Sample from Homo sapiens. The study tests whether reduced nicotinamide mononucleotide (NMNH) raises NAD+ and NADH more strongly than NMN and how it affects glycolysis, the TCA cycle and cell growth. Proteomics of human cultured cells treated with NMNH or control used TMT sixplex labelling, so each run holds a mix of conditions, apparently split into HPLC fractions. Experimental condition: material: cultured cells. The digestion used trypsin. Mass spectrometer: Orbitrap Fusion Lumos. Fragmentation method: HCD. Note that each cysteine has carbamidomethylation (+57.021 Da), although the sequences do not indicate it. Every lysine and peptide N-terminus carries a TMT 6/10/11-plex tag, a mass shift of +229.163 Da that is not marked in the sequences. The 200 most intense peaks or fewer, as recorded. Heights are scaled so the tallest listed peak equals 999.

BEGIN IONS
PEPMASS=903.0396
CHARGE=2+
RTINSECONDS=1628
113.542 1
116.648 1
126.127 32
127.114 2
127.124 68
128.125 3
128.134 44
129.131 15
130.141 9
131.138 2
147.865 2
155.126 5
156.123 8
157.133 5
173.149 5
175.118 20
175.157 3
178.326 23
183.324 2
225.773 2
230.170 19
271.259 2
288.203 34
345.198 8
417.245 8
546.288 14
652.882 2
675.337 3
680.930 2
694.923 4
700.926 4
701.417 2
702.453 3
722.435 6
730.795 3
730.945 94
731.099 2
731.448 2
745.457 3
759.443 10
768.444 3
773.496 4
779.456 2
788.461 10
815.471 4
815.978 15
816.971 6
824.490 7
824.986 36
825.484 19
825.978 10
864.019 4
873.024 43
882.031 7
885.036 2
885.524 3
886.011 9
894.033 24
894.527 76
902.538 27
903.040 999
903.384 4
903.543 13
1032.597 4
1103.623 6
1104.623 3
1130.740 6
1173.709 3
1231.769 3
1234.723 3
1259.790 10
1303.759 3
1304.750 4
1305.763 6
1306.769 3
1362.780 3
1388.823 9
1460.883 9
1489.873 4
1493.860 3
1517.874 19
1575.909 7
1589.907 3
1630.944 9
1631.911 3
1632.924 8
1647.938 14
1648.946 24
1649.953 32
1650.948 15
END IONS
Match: DKAKEEELR 99%
Mods: only the fixed ones; Chemical formula: C70[13C]12H140N17[15N]3O24; Backbone bonds with an ion: 8 of 8; Residues the ladder does not order: none
Annotation: [(903.040, "precursor²⁺"), (730.945, "y8²⁺"), (894.527, "precursor-NH3²⁺"), (127.124, "reporter"), (128.134, "reporter"), (288.203, "y2"), (126.127, "reporter"), (894.033, "precursor-H2O²⁺"), (175.118, "y1"), (230.170, "whole tag"), (1517.874, "b7"), (129.131, "reporter"), (815.978, "b8²⁺"), (546.288, "y4"), (903.543, "precursor²⁺ 13C"), (759.443, "b7²⁺"), (1259.790, "b5"), (130.141, "reporter"), (1460.883, "y8"), (1630.944, "b8"), (1388.823, "b6"), (345.198, "b1"), (417.245, "y3"), (722.435, "y8-NH3²⁺"), (1130.740, "b4"), (1103.623, "y7"), (694.923, "b6²⁺"), (1032.597, "y6"), (1489.873, "a7"), (773.496, "b3"), (128.125, "reporter"), (702.453, "b2"), (1104.623, "y7 13C"), (675.337, "y5"), (731.448, "y8²⁺ 13C"), (131.138, "reporter")]